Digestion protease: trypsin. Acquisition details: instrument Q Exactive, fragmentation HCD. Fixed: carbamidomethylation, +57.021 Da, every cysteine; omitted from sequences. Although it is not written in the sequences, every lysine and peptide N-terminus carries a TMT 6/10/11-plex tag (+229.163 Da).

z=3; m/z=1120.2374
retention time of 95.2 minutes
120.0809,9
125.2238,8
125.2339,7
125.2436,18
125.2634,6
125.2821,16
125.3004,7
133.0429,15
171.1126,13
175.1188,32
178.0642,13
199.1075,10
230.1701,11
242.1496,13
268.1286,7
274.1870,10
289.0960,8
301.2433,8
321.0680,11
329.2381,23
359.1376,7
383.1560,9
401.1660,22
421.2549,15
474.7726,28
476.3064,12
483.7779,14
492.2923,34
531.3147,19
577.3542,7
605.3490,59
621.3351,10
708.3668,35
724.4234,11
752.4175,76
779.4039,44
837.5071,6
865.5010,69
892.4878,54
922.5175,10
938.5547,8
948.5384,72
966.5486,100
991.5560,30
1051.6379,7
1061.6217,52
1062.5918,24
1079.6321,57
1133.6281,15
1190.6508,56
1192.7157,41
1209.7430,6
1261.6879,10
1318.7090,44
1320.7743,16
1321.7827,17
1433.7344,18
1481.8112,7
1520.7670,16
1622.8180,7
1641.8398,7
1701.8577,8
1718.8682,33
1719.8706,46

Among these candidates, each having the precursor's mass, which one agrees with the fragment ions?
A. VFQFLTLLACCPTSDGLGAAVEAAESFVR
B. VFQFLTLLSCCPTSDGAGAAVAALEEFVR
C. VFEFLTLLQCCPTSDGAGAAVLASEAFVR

C. The b and y ions that match come to 7 for A, 5 for B and 26 for C.

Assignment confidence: 99%
Fragment annotation: [(120.0809, "imm. F"), (133.0429, "imm. C(cam)"), (171.1126, "AV internal"), (175.1188, "y1"), (199.1075, "PT internal"), (230.1701, "tag ion"), (242.1496, "LQ internal"), (274.1870, "y2"), (289.0960, "QC internal"), (301.2433, "a1"), (321.0680, "CC internal"), (329.2381, "b1"), (359.1376, "CPT internal"), (401.1660, "PTSD internal"), (421.2549, "y3"), (476.3064, "b2"), (492.2923, "y4"), (577.3542, "a3"), (605.3490, "b3"), (621.3351, "y5"), (708.3668, "y6"), (724.4234, "a4"), (752.4175, "b4"), (779.4039, "y7"), (837.5071, "a5"), (865.5010, "b5"), (892.4878, "y8"), (938.5547, "a6"), (948.5384, "b6-H2O"), (966.5486, "b6"), (991.5560, "y9"), (1051.6379, "a7"), (1061.6217, "b7-H2O"), (1062.5918, "y10"), (1079.6321, "b7"), (1133.6281, "y11"), (1190.6508, "y12"), (1192.7157, "b8"), (1261.6879, "y13"), (1318.7090, "y14"), (1320.7743, "b9"), (1321.7827, "b9 isotope"), (1433.7344, "y15"), (1520.7670, "y16"), (1622.8180, "b11-H2O"), (1718.8682, "y18"), (1719.8706, "b12-H2O")]